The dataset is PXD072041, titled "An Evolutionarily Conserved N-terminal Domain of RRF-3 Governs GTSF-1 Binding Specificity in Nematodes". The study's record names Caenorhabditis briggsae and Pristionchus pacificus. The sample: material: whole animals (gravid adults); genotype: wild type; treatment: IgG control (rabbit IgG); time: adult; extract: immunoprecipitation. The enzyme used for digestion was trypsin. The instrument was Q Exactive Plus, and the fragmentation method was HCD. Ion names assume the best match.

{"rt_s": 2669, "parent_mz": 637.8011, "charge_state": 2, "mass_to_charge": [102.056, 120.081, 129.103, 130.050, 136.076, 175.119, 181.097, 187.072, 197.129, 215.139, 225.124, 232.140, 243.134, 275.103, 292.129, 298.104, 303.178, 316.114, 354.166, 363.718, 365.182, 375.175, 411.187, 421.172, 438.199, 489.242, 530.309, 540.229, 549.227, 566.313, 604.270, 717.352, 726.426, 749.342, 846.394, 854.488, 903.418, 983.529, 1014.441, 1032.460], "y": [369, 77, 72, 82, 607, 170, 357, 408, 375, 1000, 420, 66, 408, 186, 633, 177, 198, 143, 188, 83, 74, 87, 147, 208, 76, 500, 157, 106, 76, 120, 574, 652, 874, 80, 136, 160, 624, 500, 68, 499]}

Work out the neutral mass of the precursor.
The calculation (m/z − 1.00728) × 2 returns 1273.588 Da.

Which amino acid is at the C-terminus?
R = arginine.

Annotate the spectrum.
m/z 102.056: a1
m/z 175.119: y1
m/z 187.072: int. EG
m/z 215.139: a2
m/z 225.124: b2-H2O
m/z 243.134: b2
m/z 298.104: int. EGE-H2O
m/z 303.178: y2
m/z 316.114: int. EGE
m/z 354.166: b3-H2O
m/z 411.187: b4-H2O
m/z 489.242: y4
m/z 540.229: b5-H2O
m/z 604.270: y5
m/z 717.352: y6
m/z 846.394: y7
m/z 903.418: y8
m/z 1014.441: y9-H2O
m/z 1032.460: y9

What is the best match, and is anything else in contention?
{"ELEGELDGEQR": 0.90}